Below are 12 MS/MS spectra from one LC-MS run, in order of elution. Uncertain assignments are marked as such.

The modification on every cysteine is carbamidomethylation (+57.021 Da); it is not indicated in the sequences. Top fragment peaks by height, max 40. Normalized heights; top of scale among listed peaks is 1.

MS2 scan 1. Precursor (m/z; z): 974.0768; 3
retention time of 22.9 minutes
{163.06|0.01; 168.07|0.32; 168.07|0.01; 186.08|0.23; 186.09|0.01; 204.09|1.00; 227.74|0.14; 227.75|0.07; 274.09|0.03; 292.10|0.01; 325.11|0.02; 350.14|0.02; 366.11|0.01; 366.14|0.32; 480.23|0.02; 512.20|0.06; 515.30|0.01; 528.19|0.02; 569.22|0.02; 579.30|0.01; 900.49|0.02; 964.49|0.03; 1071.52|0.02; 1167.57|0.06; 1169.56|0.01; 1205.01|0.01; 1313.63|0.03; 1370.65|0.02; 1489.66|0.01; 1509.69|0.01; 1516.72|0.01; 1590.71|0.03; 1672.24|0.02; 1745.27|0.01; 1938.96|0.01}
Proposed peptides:
#1 NATVVWM(ox)K with an N-glycan of about 1956 Da, composition not settled, high, 90%
Observed mass: 2919.209 Da
Fragment annotation:
mz,ion
168.07,HexNAc-2H2O oxonium
168.07,b2-H2O
186.08,HexNAc-H2O oxonium
186.09,b2
204.09,HexNAc oxonium
366.14,HexHexNAc oxonium
480.23,y3
512.20,HexHexNAcFuc oxonium
515.30,y4-CH4SO
528.19,Hex2HexNAc oxonium
579.30,y4
964.49,Y0
1167.57,Y1
1313.63,Y1+Fuc
1370.65,Y2
1516.72,Y2+Fuc

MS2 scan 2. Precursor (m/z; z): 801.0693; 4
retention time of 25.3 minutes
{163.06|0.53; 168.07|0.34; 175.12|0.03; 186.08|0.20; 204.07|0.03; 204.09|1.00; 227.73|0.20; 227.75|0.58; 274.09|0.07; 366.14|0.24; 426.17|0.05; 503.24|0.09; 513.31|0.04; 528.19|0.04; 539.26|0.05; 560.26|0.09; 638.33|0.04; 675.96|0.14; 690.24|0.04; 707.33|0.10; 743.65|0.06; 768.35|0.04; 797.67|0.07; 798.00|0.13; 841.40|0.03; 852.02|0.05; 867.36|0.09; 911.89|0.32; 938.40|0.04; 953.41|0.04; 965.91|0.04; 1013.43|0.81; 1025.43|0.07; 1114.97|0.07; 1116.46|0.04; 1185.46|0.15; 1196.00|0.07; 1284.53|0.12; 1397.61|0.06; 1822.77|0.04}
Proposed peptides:
#1 N(HexNAc2Hex6)SSHLVCSACFGPCAR, high, 90%
Modifications: an N-glycan of composition HexNAc2Hex6 on N1
Error: +0.5 ppm
Bond coverage: 10 of 15
Observed mass: 3200.248 Da
Order taken from the database: N1-H4, P13-A15
Fragment annotation:
mz,ion
168.07,HexNAc-2H2O oxonium
175.12,y1
186.08,HexNAc-H2O oxonium
204.09,HexNAc oxonium
366.14,HexHexNAc oxonium
426.17,b4
503.24,y4
528.19,Hex2HexNAc oxonium
539.26,b5
560.26,y5
638.33,b6
675.96,Y1^3+
707.33,y6
743.65,Y2^3+
797.67,Y3^3+
798.00,Y3^3+ iso1
867.36,y7
911.89,Y0^2+
938.40,y8
1013.43,Y1^2+
1025.43,y9
1114.97,Y2^2+
1116.46,b10
1185.46,y10
1196.00,Y3^2+
1284.53,y11
1397.61,y12
1822.77,Y0

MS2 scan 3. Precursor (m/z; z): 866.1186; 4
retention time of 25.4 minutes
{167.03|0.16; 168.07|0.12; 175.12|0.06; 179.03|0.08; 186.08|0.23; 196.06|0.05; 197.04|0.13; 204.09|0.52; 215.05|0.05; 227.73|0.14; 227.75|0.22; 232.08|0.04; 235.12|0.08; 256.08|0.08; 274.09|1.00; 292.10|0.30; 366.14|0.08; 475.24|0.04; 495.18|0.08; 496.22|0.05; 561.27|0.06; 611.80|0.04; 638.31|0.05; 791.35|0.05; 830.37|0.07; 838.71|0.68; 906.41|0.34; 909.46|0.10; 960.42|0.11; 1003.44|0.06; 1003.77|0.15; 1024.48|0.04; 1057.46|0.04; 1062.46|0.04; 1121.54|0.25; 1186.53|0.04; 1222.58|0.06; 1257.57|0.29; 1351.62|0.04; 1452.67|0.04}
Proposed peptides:
#1 AAPHQEDNQATETPDTGLYYHR with O-linked sugar of composition HexNAc1Hex1NeuAc2 (+947.323 Da) (unlocalised), high, 90%
Observed mass: 3460.445 Da
Fragment annotation:
mz,ion
168.07,HexNAc-2H2O oxonium
175.12,y1
186.08,HexNAc-H2O oxonium
204.09,HexNAc oxonium
235.12,int. PH
274.09,NeuAc-H2O oxonium
292.10,NeuAc oxonium
366.14,HexHexNAc oxonium
475.24,y3
496.22,b9^2+
561.27,y9^2+
611.80,y10^2+
638.31,y4
791.35,y20^3+
838.71,Y0^3+
906.41,Y1^3+
909.46,y7
1024.48,y8
1062.46,b10
1121.54,y9
1186.53,y20^2+
1222.58,y10
1257.57,Y0^2+
1351.62,y11
1452.67,y12

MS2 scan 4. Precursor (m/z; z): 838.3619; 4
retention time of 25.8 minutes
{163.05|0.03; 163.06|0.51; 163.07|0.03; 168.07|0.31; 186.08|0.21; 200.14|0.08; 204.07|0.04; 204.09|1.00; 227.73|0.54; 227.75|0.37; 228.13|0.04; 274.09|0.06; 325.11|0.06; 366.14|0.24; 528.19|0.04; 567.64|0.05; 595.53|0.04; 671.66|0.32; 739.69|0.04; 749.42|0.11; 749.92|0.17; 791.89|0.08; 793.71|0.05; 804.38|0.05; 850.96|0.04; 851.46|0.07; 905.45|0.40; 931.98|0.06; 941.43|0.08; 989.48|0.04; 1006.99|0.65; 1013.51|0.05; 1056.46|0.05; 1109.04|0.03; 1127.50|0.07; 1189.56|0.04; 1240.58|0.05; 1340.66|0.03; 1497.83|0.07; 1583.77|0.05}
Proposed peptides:
#1 N(HexNAc2Hex7)ISGVVLADHSGSFHNR, high, 90%
Modifications: an N-glycan of composition HexNAc2Hex7 on N1
Error: -0.5 ppm
Bond coverage: 6 of 16
Observed mass: 3349.418 Da
Order taken from the database: N1-I2, S3-V6, S11-R17
Fragment annotation:
mz,ion
168.07,HexNAc-2H2O oxonium
186.08,HexNAc-H2O oxonium
200.14,a2
204.09,HexNAc oxonium
228.13,b2
366.14,HexHexNAc oxonium
528.19,Hex2HexNAc oxonium
671.66,Y1^3+
791.89,y15^2+
804.38,y7
851.46,b9-H2O
905.45,Y0^2+
941.43,y8
1006.99,Y1^2+
1056.46,y9
1127.50,y10
1189.56,Y3^2+
1240.58,y11

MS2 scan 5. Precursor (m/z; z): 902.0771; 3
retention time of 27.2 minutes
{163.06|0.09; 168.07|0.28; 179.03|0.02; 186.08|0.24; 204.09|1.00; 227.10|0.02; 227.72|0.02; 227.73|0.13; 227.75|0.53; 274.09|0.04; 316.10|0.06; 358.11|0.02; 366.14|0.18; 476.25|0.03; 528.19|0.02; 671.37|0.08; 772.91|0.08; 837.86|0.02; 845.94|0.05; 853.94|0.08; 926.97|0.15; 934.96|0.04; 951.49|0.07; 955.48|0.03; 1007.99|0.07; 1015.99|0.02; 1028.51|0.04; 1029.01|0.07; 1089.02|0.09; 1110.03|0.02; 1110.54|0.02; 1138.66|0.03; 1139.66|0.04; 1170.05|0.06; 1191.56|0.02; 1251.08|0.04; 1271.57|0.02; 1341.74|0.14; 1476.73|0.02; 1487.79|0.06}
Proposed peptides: unassigned
Observed mass: 2703.209 Da

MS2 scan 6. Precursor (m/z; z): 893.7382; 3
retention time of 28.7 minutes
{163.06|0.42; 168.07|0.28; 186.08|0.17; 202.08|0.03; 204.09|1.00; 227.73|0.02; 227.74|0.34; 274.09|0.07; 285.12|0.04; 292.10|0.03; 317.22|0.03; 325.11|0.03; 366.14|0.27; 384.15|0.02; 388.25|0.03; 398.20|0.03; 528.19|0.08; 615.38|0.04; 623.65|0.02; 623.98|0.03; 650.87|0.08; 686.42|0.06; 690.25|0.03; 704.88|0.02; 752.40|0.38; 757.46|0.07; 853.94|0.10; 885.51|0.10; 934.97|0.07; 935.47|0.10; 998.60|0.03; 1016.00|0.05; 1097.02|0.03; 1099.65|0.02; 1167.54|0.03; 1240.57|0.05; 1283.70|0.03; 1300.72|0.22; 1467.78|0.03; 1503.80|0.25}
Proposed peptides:
#1 NSTIQAANLAGLK carrying about 1378 Da of N-glycan of unsettled composition, high, 90%
Observed mass: 2678.193 Da
Fragment annotation:
mz,ion
168.07,HexNAc-2H2O oxonium
186.08,HexNAc-H2O oxonium
202.08,b2
204.09,HexNAc oxonium
285.12,b3-H2O
317.22,y3
366.14,HexHexNAc oxonium
388.25,y4
398.20,b4-H2O
528.19,Hex2HexNAc oxonium
615.38,y6
623.65,Y3^3+
623.98,Y3^3+ iso1
650.87,Y0^2+
686.42,y7
752.40,Y1^2+
757.46,y8
853.94,Y2^2+
885.51,y9
934.97,Y3^2+
935.47,Y3^2+ iso1
998.60,y10
1016.00,Y4^2+
1097.02,Y5^2+
1099.65,y11
1300.72,Y0
1503.80,Y1

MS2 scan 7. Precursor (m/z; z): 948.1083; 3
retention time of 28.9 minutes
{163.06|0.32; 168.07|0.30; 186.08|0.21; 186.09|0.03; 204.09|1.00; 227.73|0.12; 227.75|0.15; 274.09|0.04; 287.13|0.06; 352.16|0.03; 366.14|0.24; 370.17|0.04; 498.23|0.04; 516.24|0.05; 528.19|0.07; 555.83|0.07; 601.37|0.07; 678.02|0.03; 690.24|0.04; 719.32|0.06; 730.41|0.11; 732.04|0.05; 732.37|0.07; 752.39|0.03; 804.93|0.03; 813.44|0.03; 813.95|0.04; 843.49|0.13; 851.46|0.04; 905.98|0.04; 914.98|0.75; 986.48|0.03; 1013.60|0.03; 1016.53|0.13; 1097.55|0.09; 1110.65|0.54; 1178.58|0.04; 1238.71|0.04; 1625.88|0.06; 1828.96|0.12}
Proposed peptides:
#1 AN(HexNAc2Hex5)TTQPGIIEGGQVLK, high, 90%
Modifications: an N-glycan of composition HexNAc2Hex5 on N2
Error: +0.6 ppm
Bond coverage: 8 of 15
Observed mass: 2841.303 Da
Order taken from the database: A1-N2, G7-I8, G11-K16
Fragment annotation:
mz,ion
168.07,HexNAc-2H2O oxonium
186.08,HexNAc-H2O oxonium
186.09,b2
204.09,HexNAc oxonium
287.13,b3
366.14,HexHexNAc oxonium
370.17,b4-H2O
498.23,b5-H2O
516.24,b5
528.19,Hex2HexNAc oxonium
555.83,y11^2+
601.37,y6
678.02,Y2^3+
730.41,y7
732.04,Y3^3+
732.37,Y3^3+ iso1
813.44,Y0^2+
813.95,Y0^2+ iso1
843.49,y8
914.98,Y1^2+
1013.60,y10
1016.53,Y2^2+
1097.55,Y3^2+
1110.65,y11
1178.58,Y4^2+
1238.71,y12
1625.88,Y0
1828.96,Y1

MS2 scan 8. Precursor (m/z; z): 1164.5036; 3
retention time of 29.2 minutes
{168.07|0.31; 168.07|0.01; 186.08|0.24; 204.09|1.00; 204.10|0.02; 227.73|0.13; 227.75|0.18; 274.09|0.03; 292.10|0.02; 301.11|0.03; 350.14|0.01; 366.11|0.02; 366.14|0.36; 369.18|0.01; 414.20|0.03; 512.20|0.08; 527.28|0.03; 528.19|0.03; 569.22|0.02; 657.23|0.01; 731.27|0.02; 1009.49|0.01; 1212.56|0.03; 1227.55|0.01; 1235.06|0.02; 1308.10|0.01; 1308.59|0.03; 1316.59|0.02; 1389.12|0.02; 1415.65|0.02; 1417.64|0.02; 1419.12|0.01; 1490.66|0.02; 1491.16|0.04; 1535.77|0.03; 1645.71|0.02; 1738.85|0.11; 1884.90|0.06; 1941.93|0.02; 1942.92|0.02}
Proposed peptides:
#1 DGQLLPSSNYSNIK plus an N-glycan near 1956 Da; its composition is open, high, 90%
Observed mass: 3490.489 Da
Fragment annotation:
mz,ion
168.07,HexNAc-2H2O oxonium
186.08,HexNAc-H2O oxonium
204.09,HexNAc oxonium
301.11,b3
366.14,HexHexNAc oxonium
414.20,b4
512.20,HexHexNAcFuc oxonium
527.28,b5
528.19,Hex2HexNAc oxonium
1009.49,y9
1535.77,Y0
1738.85,Y1
1884.90,Y1+Fuc
1941.93,Y2
1942.92,Y2 iso1

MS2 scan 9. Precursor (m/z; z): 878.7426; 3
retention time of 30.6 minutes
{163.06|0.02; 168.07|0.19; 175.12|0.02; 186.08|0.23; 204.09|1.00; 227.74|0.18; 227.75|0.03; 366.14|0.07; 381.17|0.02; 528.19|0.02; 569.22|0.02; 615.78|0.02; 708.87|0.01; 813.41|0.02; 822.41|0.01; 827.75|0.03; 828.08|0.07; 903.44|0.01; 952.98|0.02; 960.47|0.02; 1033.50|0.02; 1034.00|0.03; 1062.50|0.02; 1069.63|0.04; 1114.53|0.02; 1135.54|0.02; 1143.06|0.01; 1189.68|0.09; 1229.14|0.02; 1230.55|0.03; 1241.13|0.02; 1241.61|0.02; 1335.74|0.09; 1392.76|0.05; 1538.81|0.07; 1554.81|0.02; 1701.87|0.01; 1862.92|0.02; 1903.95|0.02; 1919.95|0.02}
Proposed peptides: no peptide assigned
Observed mass: 2633.206 Da

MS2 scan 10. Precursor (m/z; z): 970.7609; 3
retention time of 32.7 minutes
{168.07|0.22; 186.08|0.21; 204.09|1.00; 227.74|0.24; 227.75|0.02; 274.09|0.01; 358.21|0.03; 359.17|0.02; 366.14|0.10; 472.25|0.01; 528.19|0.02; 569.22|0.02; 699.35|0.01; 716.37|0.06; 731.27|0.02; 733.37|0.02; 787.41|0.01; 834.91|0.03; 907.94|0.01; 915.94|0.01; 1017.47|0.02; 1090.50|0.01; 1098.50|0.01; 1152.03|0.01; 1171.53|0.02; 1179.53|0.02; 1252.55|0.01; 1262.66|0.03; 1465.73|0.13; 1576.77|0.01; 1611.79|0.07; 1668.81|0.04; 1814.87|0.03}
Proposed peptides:
#1 IN(HexNAc5Hex3Fuc1)FTAPFNPNK, high, 90%
Modifications: an N-glycan of composition HexNAc5Hex3Fuc1 on N2
Error: +0.7 ppm
Bond coverage: 4 of 10
Observed mass: 2909.261 Da
Order taken from the database: I1-T4, P6-F7, P9-K11
Fragment annotation:
mz,ion
168.07,HexNAc-2H2O oxonium
186.08,HexNAc-H2O oxonium
204.09,HexNAc oxonium
358.21,y3
359.17,int. PFN
366.14,HexHexNAc oxonium
472.25,y4
528.19,Hex2HexNAc oxonium
699.35,y6-NH3
716.37,y6
733.37,Y1^2+
787.41,y7
834.91,Y2^2+
907.94,Y2+Fuc^2+
915.94,Y3^2+
1262.66,Y0
1465.73,Y1
1611.79,Y1+Fuc
1668.81,Y2
1814.87,Y2+Fuc

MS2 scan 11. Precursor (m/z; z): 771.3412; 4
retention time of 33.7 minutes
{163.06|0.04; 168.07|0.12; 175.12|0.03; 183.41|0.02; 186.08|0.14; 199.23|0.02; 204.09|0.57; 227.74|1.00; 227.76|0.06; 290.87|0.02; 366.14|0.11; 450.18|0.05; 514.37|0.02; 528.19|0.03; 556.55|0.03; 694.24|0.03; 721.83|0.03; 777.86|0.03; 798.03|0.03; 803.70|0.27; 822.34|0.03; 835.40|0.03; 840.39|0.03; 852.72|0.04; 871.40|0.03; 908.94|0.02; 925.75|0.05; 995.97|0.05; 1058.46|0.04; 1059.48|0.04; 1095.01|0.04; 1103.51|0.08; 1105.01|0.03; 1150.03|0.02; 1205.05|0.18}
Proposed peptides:
#1 TNSSFVQGLVDHVKEDCDR carrying about 876 Da of N-glycan of unsettled composition, high, 90%
Observed mass: 3081.336 Da
Fragment annotation:
mz,ion
168.07,HexNAc-2H2O oxonium
175.12,y1
186.08,HexNAc-H2O oxonium
204.09,HexNAc oxonium
366.14,HexHexNAc oxonium
450.18,y3
528.19,Hex2HexNAc oxonium
694.24,y5
721.83,y12^2+
803.70,Y1^3+
822.34,y6
835.40,y14^2+
871.40,Y2^3+
908.94,y15^2+
995.97,y17^2+
1058.46,y8
1059.48,y8 iso1
1103.51,Y0^2+
1205.05,Y1^2+

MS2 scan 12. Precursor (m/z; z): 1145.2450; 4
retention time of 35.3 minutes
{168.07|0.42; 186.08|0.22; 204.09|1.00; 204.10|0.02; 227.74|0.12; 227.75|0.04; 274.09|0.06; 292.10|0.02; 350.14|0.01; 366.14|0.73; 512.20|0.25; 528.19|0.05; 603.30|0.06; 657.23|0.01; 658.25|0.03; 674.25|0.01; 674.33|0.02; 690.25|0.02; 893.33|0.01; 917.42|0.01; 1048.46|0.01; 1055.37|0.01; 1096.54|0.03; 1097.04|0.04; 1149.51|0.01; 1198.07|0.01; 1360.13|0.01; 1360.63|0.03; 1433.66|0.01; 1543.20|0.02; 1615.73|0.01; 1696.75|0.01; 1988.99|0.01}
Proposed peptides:
#1 AVISLLNETMNEAPEETK with an N-glycan of about 2588 Da, composition not settled, taking the precursor as the M+1 isotope peak, high, 90%
Observed mass: 4576.951 Da
Fragment annotation:
mz,ion
168.07,HexNAc-2H2O oxonium
186.08,HexNAc-H2O oxonium
204.09,HexNAc oxonium
366.14,HexHexNAc oxonium
512.20,HexHexNAcFuc oxonium
528.19,Hex2HexNAc oxonium
603.30,y5
674.33,y6
917.42,y8
1048.46,y9
1096.54,Y1^2+
1097.04,Y1^2+ iso1
1149.51,y10
1198.07,Y2^2+
1360.13,Y4^2+
1360.63,Y4^2+ iso1
1988.99,Y0

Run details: Peptides were generated by digestion with trypsin. Fragmentation: HCD.